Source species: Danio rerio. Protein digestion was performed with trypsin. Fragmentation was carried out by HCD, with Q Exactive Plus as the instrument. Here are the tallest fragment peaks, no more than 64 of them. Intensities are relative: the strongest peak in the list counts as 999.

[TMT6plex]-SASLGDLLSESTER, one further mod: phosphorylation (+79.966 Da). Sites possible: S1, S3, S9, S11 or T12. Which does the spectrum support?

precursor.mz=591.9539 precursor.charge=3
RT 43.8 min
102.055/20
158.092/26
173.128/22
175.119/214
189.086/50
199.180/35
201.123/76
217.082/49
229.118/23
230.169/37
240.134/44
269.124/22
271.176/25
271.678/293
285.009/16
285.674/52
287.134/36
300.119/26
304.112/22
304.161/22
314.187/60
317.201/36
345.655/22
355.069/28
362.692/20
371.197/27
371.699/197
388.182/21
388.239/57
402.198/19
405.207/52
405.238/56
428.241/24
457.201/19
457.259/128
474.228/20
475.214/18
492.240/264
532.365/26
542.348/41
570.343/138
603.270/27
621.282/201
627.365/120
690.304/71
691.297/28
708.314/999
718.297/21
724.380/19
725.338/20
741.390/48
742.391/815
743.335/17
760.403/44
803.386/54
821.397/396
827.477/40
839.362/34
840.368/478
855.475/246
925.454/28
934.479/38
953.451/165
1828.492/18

The residue carrying it is S3: [TMT6plex]-SAS[Phospho]LGDLLSESTER. Fits S3, not S1: b1 at 317.201 and b2 at 388.239. y6 at 708.314, y7 at 821.397 and b6 at 840.368 will fit S3 but will not fit S9. ion(s): y6 at 708.314, y7 at 821.397 and b6 at 840.368 | fits: S3 | does not fit: S11.

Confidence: confident, 99%
Peaks accounted for: 102.055 immonium E | 158.092 y1-NH3 | 173.128 internal-LS-CO | 175.119 y1 | 189.086 internal-ST | 201.123 internal-LS | 217.082 internal-SE | 229.118 internal-DL | 230.169 whole tag | 287.134 y2-NH3 | 304.112 internal-SES | 304.161 y2 | 317.201 b1 | 345.655 y6-H2O 2+ | 388.182 y3-NH3 | 388.239 b2 | 402.198 y7-H2O 2+ | 405.207 y3 | 457.259 b3-H3PO4 | 474.228 y4-H2O | 475.214 y4-NH3 | 492.240 y4 | 570.343 b4-H3PO4 | 603.270 y5-H2O | 621.282 y5 | 627.365 b5-H3PO4 | 690.304 y6-H2O | 708.314 y6 | 725.338 b5 | 742.391 b6-H3PO4 | 803.386 y7-H2O | 821.397 y7 | 840.368 b6 | 855.475 b7-H3PO4 | 925.454 a7 | 934.479 y8 | 953.451 b7